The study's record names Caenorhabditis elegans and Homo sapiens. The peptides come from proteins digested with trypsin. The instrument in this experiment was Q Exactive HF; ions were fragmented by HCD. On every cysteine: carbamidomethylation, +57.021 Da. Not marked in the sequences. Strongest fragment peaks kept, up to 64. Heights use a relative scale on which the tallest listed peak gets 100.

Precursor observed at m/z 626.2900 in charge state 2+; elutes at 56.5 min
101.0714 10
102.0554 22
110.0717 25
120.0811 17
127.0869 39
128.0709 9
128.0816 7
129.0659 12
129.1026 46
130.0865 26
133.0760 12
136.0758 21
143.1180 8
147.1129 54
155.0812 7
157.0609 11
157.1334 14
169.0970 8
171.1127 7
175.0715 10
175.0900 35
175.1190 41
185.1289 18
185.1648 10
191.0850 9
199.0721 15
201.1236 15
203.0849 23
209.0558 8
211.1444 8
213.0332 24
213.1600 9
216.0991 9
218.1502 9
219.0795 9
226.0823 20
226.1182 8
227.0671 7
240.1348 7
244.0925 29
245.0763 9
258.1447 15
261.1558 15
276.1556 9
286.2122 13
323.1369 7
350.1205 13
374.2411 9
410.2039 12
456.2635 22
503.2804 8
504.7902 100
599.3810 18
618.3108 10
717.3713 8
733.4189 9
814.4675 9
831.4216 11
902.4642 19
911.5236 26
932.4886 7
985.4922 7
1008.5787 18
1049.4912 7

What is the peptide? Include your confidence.
AMM[+15.9949]ANVDELNK (prob. 98%)

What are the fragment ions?
y1 at 147.1129, y2 at 261.1558, y3 at 374.2411, y4 at 503.2804, y5 at 618.3108, y6 at 717.3713, y7 at 831.4216, y8 at 902.4642, y9 at 1049.4912, b2 at 203.0849, b3 at 350.1205, y1-H2O at 129.1026, y1-NH3 at 130.0865, y9-CH4SO at 985.4922, a2 at 175.0900, imm(E) at 102.0554